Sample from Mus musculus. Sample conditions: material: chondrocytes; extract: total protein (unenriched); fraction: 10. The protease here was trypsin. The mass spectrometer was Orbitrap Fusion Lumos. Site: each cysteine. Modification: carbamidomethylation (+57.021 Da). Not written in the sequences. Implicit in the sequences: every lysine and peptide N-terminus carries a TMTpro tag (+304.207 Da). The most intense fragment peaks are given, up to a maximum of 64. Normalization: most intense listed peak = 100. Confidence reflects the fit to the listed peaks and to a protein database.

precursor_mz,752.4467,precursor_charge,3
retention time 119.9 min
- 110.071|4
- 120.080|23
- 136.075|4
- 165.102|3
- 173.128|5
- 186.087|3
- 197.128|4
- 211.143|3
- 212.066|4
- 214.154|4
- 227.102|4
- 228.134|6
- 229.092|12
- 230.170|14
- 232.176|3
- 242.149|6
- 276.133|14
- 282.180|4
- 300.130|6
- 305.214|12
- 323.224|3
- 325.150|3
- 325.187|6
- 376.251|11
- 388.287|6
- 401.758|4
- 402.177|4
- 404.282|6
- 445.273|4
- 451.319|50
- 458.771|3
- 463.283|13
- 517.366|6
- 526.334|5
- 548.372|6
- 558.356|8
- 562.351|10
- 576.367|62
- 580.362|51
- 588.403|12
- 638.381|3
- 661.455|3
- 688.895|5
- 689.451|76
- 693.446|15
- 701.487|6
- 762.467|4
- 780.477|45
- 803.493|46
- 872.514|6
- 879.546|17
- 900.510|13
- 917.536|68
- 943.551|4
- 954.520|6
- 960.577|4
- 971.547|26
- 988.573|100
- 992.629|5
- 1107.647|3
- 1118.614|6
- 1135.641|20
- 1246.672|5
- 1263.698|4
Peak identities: 120.080 -> immonium F, 186.087 -> NA internal, 214.154 -> QL-CO internal, 228.134 -> IN internal, 229.092 -> NN internal, 242.149 -> QL internal, 276.133 -> FQ internal, 300.130 -> NNA internal, 305.214 -> cleaved tag, 376.251 -> b1, 445.273 -> b2-H2O, 451.319 -> y1, 463.283 -> b2, 548.372 -> a3, 558.356 -> b3-H2O, 562.351 -> y2-H2O, 576.367 -> b3, 580.362 -> y2, 661.455 -> a4, 689.451 -> b4, 693.446 -> y3, 762.467 -> y4-H2O, 780.477 -> y4, 803.493 -> b5, 879.546 -> y5, 900.510 -> b6-NH3, 917.536 -> b6, 960.577 -> a7, 971.547 -> b7-NH3, 988.573 -> b7, 992.629 -> y6, 1107.647 -> a8, 1118.614 -> b8-NH3, 1135.641 -> b8, 1246.672 -> b9-NH3, 1263.698 -> b9
Peptide call: ASLINNAFQLVSIEK
Reliability: almost certain, 99%
Modified residues: only the fixed ones
Chemical formula: C90[13C]14H173N21[15N]4O29
Precursor mass error: +0.0 ppm
Share of listed intensity explained: 84%
Backbone bonds with an ion: 14 of 14
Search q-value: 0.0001
Observed mass: 2254.318 Da